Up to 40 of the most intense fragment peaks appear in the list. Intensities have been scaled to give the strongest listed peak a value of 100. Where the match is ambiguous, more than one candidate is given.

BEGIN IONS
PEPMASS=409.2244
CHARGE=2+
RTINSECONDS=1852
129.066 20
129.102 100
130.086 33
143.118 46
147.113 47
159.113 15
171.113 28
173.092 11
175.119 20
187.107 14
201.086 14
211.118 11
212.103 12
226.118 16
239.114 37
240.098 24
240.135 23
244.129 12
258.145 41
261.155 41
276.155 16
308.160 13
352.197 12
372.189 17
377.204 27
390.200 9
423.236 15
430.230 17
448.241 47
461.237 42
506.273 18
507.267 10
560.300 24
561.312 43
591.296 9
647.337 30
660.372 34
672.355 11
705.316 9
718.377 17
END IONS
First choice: VASVAENK
Confidence: 99%
PTMs: none
Formula: C34H60N10O13
Theoretical neutral mass: 816.4341 Da
Precursor error: +0.1 ppm
Share of listed intensity explained: 57%
Backbone bonds with an ion: 7 of 7
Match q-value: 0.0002
Ion assignments: y1-H2O+ = 129.10, y1-NH3+ = 130.09, a2+ = 143.12, y1+ = 147.11, internal SV-CO = 159.11, b2+ = 171.11, internal AE-CO = 173.09, internal SV = 187.11, internal AE = 201.09, b3-H2O+ = 240.14, y2-NH3+ = 244.13, b3+ = 258.15, y2+ = 261.16, y3-H2O+ = 372.19, y3+ = 390.20, y4+ = 461.24, y5+ = 560.30, y6+ = 647.34, y7+ = 718.38

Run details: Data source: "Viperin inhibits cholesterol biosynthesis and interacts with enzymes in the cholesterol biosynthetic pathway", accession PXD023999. Derived from Homo sapiens. Sample details: strain: HEK293T; material: cells; genotype: 3x-FLAG empty vector; treatment: anti-FLAG pull-down; extract: anti-FLAG immunoprecipitation. Peptides were generated by digestion with trypsin. Instrument: Orbitrap Fusion; fragmentation: HCD.